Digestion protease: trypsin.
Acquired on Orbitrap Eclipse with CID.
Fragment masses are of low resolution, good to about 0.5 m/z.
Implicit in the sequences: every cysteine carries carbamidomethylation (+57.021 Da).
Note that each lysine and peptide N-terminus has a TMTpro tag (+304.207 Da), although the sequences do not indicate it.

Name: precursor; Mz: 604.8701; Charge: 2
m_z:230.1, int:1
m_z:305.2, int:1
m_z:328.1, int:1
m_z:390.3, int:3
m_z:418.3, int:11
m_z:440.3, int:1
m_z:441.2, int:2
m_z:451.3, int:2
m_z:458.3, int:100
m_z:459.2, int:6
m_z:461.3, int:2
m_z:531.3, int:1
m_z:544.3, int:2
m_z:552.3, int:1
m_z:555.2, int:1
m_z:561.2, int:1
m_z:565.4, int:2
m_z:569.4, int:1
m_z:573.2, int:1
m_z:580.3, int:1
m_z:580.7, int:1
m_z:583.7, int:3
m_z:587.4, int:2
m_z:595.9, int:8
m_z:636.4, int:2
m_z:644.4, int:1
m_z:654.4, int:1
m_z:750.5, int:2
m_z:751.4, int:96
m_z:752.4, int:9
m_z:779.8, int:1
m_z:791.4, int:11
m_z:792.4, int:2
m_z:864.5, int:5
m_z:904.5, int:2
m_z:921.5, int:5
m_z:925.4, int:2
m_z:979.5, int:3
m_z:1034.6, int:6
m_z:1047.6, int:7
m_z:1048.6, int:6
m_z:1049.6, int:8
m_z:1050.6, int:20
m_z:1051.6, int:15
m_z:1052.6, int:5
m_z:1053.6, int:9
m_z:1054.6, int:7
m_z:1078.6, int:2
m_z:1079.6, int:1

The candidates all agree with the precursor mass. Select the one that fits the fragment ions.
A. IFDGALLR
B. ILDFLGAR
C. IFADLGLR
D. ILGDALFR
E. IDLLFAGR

C fits best. The b and y ions that match come to 6 for A, 4 for B, 12 for C, 4 for D and 3 for E.

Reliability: near certain, 99%
Annotated peaks: 390.3 (a1), 418.3 (b1), 458.3 (y4), 459.2 (y4 iso1), 565.4 (b2), 595.9 (precursor-H2O 2+), 751.4 (b4), 752.4 (b4 iso1), 791.4 (y7), 792.4 (y7 iso1), 864.5 (b5), 921.5 (b6), 1034.6 (b7)